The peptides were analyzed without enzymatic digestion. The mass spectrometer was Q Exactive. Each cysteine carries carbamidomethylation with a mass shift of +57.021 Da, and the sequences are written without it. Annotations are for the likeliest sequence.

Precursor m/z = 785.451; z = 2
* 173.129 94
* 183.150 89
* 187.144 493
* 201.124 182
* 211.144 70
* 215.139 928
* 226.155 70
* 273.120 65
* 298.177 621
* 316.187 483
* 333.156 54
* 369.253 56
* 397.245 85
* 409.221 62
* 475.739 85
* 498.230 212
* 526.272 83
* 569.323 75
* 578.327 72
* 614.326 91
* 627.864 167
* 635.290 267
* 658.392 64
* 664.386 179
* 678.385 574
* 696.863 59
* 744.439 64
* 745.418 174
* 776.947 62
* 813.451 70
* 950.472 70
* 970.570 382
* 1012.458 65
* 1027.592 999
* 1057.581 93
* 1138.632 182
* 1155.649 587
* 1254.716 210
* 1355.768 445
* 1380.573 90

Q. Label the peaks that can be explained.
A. {"y6": 658.392, "y7": 745.418, "y9": 970.570, "y10": 1027.592, "y12": 1254.716, "y12++": 627.864, "b2": 215.139, "b3": 316.187, "b11": 1155.649, "b11++": 578.327, "b13": 1355.768, "b13++": 678.385, "b3-H2O": 298.177, "b4-H2O": 397.245, "b11-NH3": 1138.632, "b11-H2O++": 569.323, "a2": 187.144, "precursor-NH3++": 776.947, "internal TV-CO": 173.129, "internal LP-CO": 183.150, "internal TV": 201.124, "internal LP": 211.144, "internal PK": 226.155}

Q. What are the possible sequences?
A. TITVQGPKSSRSLPV
Conf.: 99%
Close rivals: n/a

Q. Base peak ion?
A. The signal at m/z 1027.592 is annotated y10: the last 10 residues (GPKSSRSLPV), charge 1+.

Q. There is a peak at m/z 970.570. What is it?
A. The signal at m/z 970.570 is annotated y9: the last 9 residues (PKSSRSLPV), charge 1+.